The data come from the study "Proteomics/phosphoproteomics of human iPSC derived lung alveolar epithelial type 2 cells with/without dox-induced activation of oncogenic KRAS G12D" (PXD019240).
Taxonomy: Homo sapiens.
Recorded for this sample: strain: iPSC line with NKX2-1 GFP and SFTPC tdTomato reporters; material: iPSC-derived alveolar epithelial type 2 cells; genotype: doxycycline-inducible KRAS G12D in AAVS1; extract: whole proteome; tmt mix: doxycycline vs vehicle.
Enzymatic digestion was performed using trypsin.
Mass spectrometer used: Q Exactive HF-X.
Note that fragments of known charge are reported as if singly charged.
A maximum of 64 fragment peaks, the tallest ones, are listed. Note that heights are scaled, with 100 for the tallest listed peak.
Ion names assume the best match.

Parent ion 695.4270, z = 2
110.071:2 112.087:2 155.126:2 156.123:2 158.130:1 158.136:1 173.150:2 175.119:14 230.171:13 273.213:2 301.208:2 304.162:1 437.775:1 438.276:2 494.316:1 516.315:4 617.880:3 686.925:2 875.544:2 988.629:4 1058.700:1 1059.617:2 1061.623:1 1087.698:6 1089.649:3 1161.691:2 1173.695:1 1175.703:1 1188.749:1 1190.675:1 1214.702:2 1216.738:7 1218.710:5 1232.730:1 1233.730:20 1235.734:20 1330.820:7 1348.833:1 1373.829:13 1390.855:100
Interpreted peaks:
| m/z | ion |
|---|---|
| 175.12 | y1 +R |
| 304.16 | y2 +E |
| 516.32 | y4 +LV |
| 1089.65 | y7 +SK(tmt)E |
| 301.21 | b1 +(tmt)-A |
| 437.78 | b4^2+ +SK(tmt)E |
| 494.32 | b5^2+ +L |
| 273.21 | a1 |
| 112.09 | imm(R-NH3) |
| 230.17 | whole tag |
Leading candidate: (tmt)-ASK(tmt)ELVER
Conf.: 0.90
Also possible: n/a
Modified residues: a TMT 6/10/11-plex tag on the N-terminus and a TMT 6/10/11-plex tag on K3
Calculated monoisotopic mass: 1388.8393 Da
Share of listed intensity explained: 16%
Organism: Homo sapiens
Precursor neutral mass: 1388.839 Da
Order taken from the database: S2-E4